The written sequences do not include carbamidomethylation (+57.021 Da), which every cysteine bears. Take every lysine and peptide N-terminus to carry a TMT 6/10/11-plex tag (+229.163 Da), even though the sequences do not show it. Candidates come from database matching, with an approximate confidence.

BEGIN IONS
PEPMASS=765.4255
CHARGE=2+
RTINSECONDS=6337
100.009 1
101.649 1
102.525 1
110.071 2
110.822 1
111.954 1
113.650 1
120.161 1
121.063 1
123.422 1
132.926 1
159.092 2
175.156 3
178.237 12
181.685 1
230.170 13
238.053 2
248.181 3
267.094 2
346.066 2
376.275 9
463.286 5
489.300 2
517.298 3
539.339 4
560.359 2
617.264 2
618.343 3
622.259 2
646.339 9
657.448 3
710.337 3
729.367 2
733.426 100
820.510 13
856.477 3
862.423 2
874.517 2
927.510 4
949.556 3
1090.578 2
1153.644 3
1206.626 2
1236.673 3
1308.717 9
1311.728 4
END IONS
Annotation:
  376.275 y1+
  539.339 y2+
  820.510 y5+
  949.556 y6+
  1153.644 y8+
  710.337 b4+
  517.298 b3-CH4SO+
  646.339 b4-CH4SO+
  856.477 b6-CH4SO+
  927.510 b7-CH4SO+
  1090.578 b8-CH4SO+
  733.426 prec-CH4SO++
  230.170 whole tag
Proposed peptides:
  M[Oxidation]GFEPLAYK, fairly high
Modified residues: oxidation on M1
Error: -0.1 ppm
Explained intensity: 67%
Cleavages seen: 5 of 8
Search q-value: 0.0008
Protein's organism: Felis catus
Measured neutral mass: 1528.836 Da
Residues the ladder does not order: G2-F3, P5-A7

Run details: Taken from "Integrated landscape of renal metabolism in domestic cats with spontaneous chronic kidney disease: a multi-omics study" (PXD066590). Material from Felis catus was analysed. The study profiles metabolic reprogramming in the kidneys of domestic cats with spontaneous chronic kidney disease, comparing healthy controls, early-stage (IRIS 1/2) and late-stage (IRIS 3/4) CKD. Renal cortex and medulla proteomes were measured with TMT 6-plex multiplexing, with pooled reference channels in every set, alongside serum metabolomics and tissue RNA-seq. The sample: material: kidney medulla. The protease here was trypsin. The mass spectrometer was Orbitrap Fusion Lumos.